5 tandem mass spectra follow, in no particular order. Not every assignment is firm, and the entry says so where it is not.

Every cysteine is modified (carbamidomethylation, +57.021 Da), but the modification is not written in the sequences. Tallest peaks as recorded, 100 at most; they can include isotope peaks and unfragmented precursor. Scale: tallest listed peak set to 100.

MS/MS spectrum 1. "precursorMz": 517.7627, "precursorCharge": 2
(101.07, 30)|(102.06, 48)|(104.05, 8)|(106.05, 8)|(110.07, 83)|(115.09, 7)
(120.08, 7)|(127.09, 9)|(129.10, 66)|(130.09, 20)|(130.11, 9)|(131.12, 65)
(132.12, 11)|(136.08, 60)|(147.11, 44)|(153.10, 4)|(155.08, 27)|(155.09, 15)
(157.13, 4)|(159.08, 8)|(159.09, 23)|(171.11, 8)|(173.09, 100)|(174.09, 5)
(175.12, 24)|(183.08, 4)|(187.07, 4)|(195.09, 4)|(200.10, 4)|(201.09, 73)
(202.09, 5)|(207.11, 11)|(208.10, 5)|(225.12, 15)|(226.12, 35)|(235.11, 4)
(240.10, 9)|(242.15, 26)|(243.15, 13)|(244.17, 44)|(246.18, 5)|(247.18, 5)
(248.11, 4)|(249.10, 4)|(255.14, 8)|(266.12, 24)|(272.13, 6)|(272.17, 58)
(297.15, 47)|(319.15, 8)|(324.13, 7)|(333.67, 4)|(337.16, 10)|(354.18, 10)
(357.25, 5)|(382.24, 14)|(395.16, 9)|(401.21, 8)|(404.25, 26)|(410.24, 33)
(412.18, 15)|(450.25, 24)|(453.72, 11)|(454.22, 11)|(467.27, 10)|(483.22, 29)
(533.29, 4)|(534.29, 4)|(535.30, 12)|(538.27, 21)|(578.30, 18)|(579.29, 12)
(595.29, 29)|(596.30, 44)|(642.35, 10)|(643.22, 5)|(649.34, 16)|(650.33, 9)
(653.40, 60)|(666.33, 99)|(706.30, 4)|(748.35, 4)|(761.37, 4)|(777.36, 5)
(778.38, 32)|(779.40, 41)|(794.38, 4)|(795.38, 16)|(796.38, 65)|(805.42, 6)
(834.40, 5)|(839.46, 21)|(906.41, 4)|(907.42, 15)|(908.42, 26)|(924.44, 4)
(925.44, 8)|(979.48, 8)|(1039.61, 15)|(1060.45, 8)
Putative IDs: none found

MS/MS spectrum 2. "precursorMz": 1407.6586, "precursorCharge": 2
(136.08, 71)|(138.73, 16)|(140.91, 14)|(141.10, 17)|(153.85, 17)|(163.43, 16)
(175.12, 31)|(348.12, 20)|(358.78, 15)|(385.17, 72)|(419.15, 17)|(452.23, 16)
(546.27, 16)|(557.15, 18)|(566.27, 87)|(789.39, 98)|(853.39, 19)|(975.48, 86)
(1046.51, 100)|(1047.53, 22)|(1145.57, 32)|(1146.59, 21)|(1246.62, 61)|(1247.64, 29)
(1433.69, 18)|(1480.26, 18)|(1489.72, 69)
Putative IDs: not identified

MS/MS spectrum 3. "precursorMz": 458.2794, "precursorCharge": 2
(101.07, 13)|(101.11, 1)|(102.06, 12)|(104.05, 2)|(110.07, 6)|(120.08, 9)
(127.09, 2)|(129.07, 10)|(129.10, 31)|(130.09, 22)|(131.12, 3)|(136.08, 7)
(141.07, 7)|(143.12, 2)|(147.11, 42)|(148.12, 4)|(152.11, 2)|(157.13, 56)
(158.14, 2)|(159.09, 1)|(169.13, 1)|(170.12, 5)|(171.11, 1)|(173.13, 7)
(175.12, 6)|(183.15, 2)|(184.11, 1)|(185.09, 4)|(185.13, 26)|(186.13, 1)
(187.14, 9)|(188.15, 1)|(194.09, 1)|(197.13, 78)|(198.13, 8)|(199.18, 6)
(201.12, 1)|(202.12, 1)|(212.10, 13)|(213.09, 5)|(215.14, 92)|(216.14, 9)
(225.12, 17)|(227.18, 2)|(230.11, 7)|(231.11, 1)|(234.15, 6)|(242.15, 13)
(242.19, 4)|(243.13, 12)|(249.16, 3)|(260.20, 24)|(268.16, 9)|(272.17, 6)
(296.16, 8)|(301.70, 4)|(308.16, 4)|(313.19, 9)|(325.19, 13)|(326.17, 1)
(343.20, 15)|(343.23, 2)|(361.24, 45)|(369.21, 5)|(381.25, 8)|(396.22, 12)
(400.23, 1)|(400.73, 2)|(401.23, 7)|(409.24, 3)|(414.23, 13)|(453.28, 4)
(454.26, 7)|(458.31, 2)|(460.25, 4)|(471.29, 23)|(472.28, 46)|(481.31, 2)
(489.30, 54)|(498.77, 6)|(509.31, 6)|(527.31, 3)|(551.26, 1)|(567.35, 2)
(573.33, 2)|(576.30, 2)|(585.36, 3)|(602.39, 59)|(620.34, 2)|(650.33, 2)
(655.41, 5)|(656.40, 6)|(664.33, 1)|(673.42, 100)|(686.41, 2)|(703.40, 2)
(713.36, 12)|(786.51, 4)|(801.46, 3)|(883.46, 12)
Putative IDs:
1. ELALQTLK - very high, 99%
Mass error: +0.6 ppm
Organism: Homo sapiens
Peak identities: [(101.07, "imm. Q"), (101.11, "imm. K"), (102.06, "a1"), (129.10, "y1-H2O"), (130.09, "y1-NH3"), (147.11, "y1"), (148.12, "y1 isotope"), (157.13, "internal LA-CO"), (158.14, "internal LA-CO isotope"), (185.13, "internal LA"), (186.13, "internal LA isotope"), (202.12, "internal QT-CO"), (212.10, "internal QT-H2O"), (215.14, "a2"), (216.14, "a2 isotope"), (225.12, "b2-H2O"), (230.11, "internal QT"), (231.11, "internal QT isotope"), (242.15, "internal LQ"), (242.19, "y2-H2O"), (243.13, "b2"), (260.20, "y2"), (296.16, "b3-H2O"), (301.70, "y5^2+"), (313.19, "internal ALQ"), (325.19, "internal LQT-H2O"), (343.20, "internal LQT"), (343.23, "y3-H2O"), (361.24, "y3"), (409.24, "b4-H2O"), (414.23, "internal ALQT"), (471.29, "y4-H2O"), (472.28, "y4-NH3"), (489.30, "y4"), (585.36, "y5-NH3"), (602.39, "y5"), (655.41, "y6-H2O"), (656.40, "y6-NH3"), (673.42, "y6"), (786.51, "y7")]

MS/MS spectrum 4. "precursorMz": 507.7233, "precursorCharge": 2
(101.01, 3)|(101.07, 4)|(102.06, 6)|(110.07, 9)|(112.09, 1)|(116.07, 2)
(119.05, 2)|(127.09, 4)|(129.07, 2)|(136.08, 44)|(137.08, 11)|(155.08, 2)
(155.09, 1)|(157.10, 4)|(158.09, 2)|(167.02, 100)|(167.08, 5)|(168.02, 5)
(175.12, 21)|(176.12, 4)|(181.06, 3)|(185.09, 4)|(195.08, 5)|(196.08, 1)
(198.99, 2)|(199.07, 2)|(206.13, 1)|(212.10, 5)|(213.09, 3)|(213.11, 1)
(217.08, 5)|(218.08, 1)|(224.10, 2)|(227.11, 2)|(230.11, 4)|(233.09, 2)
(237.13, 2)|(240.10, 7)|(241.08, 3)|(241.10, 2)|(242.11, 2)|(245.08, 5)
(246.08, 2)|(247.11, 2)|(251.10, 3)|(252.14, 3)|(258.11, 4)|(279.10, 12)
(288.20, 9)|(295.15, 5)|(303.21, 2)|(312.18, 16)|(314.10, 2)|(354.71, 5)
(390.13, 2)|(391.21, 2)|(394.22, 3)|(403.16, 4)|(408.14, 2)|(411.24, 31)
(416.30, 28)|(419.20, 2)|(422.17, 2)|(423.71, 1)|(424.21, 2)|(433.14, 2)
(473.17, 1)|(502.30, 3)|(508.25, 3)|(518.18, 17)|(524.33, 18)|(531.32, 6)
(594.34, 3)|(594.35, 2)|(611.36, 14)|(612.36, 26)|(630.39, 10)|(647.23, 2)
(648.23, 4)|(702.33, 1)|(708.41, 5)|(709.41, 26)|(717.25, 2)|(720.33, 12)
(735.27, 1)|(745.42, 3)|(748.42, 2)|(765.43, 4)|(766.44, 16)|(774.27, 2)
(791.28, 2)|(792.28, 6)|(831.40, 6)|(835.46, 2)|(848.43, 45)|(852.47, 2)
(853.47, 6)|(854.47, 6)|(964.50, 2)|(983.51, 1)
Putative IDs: no confident match

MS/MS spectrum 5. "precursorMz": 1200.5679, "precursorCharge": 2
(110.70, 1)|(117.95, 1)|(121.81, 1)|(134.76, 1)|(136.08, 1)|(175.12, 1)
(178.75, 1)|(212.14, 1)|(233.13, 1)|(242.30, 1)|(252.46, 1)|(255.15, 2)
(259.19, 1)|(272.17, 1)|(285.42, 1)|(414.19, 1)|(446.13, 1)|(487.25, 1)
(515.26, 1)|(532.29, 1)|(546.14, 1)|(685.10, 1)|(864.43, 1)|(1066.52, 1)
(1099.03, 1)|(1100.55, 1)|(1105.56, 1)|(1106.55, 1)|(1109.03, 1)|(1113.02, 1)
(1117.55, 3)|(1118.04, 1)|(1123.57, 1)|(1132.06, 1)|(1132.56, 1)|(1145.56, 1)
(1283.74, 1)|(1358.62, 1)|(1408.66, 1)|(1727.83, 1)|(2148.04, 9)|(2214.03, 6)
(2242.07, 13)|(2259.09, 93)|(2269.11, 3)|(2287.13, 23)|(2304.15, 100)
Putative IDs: unidentified

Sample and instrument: Biological source: Homo sapiens. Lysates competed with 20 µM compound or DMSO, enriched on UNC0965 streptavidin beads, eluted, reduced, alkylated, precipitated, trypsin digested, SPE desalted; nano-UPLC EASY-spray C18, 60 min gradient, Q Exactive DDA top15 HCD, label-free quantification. The digesting enzyme was trypsin. Instrument | Q Exactive. These are deconvoluted peaks, so an ion of higher charge, the precursor included, can appear at its 1+ m/z.